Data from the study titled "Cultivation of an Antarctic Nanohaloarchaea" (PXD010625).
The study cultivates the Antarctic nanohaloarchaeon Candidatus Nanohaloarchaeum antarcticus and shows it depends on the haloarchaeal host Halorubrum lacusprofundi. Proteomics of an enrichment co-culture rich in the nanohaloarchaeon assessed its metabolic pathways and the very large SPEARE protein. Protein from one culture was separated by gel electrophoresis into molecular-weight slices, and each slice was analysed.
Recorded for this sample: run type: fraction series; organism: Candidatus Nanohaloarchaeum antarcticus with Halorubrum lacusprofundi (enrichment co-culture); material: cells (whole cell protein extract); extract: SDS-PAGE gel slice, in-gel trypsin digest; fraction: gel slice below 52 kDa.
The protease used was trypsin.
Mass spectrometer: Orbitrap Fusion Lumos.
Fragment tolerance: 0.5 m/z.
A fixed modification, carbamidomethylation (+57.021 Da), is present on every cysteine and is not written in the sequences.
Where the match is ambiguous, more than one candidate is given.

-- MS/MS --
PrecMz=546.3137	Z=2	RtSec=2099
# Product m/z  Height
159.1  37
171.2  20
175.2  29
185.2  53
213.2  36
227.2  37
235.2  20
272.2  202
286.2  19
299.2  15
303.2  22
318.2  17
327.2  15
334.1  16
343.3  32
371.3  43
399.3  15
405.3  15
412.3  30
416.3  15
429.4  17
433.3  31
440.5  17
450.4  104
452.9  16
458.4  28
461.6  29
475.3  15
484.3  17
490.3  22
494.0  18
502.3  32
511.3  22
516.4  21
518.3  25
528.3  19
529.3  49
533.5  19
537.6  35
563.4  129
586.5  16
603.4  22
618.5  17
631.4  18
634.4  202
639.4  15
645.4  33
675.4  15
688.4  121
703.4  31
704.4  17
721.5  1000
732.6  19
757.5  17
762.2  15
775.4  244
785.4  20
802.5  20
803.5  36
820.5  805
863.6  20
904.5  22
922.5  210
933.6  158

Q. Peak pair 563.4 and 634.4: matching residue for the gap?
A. The gap amounts to 71.0; the matching residue is alanine (A) at residue mass 71.0.

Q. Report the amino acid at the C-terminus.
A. R, that is, arginine.

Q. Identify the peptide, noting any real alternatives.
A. SAIVSALFQR 99%

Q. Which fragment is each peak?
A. 159.1: b2; 175.2: y1; 272.2: b3; 303.2: y2; 343.3: a4; 371.3: b4; 433.3: y3-NH3; 450.4: y3; 458.4: b5; 511.3: b6-H2O; 529.3: b6; 563.4: y4; 634.4: y5; 703.4: y6-H2O; 721.5: y6; 802.5: y7-H2O; 803.5: y7-NH3; 820.5: y7; 933.6: y8

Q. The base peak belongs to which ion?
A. The peak at m/z 721.5 comes from y6, that is, the last 6 residues (SALFQR), charge 1+.

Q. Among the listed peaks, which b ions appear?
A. b2, b3, b4, b5 and b6.